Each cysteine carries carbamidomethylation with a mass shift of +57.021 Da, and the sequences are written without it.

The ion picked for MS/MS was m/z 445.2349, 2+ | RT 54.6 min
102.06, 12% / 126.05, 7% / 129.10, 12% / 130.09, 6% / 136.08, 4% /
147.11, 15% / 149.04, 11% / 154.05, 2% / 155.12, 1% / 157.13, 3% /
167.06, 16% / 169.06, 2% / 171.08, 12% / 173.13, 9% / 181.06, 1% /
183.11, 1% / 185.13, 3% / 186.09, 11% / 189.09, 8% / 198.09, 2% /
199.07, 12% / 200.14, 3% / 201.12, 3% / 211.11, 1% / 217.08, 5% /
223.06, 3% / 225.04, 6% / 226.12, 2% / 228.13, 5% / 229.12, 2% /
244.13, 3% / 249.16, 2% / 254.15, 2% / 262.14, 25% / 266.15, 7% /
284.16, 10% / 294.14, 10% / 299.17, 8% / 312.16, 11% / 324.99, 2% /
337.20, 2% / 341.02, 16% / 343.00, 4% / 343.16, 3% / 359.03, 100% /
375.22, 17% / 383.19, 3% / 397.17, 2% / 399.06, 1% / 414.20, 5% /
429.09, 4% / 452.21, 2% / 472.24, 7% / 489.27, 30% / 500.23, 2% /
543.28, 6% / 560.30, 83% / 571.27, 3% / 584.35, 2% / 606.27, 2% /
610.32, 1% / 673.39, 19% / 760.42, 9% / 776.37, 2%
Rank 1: ESIANLDK
Posterior probability: 99%
Other possibilities: none in contention
Modifications: none | Calculated monoisotopic mass: 888.4553 Da | Bond coverage: 7 of 7 | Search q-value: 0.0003
Matched peaks:
y1 147.11
y2 262.14
y3 375.22
y4 489.27
y5 560.30
y6 673.39
y6^2 337.20
y7 760.42
b2 217.08
y1-H2O 129.10
y1-NH3 130.09
y2-H2O 244.13
y4-NH3 472.24
y5-NH3 543.28
b2-H2O 199.07
b3-H2O 312.16
b4-H2O 383.19
b6-H2O 610.32
a1 102.06
a2 189.09
internal IA-CO 157.13
internal SI-CO 173.13
internal SI-H2O 183.11
internal IA 185.13
internal AN 186.09
internal NL-CO 200.14
internal SI 201.12
internal NL 228.13
internal LD 229.12
internal IAN 299.17
internal NLD 343.16
internal ANLD 414.20

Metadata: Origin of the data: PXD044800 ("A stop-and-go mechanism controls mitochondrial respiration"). Origin (species): Saccharomyces cerevisiae. The study asks how assembly of respiratory complex IV and ATP synthase (complex V) is coordinated in yeast mitochondria, identifying the protein Mra1 as a brake on complex IV assembly. Mitochondria from wild-type and knockout yeast were analysed by complexome profiling (blue-native gel slices) and by differential label-free proteomics of triplicate mitochondrial preparations. For digestion, trypsin was used. Tandem mass spectra were obtained on Orbitrap Exploris 480.